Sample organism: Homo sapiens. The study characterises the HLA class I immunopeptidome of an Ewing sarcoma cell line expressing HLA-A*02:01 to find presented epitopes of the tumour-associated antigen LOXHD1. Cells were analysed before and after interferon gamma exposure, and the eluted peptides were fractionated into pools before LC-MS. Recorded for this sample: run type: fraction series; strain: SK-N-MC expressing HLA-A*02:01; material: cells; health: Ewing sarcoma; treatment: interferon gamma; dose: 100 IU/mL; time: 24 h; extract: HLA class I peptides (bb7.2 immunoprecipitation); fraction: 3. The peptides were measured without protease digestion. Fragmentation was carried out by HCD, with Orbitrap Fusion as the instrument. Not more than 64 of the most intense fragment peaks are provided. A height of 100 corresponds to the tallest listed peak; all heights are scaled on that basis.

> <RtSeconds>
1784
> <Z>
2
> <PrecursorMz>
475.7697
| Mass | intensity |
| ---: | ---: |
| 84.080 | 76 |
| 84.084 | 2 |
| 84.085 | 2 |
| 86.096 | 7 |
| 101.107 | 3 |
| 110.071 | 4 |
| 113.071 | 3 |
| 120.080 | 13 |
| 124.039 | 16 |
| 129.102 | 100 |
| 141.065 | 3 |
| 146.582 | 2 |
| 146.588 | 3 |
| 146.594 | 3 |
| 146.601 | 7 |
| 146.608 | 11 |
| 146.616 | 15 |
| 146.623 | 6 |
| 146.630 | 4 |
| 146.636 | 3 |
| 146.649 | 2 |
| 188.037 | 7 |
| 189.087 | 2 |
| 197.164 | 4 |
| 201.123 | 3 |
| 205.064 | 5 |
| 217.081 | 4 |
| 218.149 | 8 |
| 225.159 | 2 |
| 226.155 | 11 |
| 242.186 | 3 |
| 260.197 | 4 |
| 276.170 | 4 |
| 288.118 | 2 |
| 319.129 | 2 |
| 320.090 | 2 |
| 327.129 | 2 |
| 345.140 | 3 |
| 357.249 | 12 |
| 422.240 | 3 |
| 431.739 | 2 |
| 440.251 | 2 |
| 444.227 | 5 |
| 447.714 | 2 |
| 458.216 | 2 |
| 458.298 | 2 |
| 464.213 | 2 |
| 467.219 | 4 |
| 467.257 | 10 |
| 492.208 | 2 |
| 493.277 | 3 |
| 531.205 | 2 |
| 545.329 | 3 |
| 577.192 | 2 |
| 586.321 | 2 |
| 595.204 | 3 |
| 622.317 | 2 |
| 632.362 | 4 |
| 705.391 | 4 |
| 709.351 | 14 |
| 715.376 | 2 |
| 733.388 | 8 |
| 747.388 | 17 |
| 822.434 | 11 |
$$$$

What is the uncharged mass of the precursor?
Neutral mass: 949.525 Da; formula: (m/z − 1.00728) × 2.

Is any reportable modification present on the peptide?
No, there is none to report.

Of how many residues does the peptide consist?
9 residues in total.

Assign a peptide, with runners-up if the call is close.
KLSEAGFKA
Posterior probability: 0.99

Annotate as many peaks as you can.
84.080	K-NH3 immonium
86.096	L/I immonium
101.107	a1
120.080	F immonium
201.123	y2-NH3
218.149	y2
225.159	b2-NH3
242.186	b2
288.118	internal SEA
345.140	internal SEAG
422.240	y4
440.251	b4-H2O
467.257	prec-NH3^2
493.277	y5
586.321	b6
622.317	y6
705.391	a7
709.351	y7
715.376	b7-H2O
733.388	b7
822.434	y8
Likely co-fragmented peptide: GM[Oxidation]DSSTPKL, 2+, precursor 476.23. Ions: b2 205.064, y2 260.197, b3 320.090, y3 357.249, y4 458.298, y5 545.329, b6 595.204, y6 632.362, y7 747.388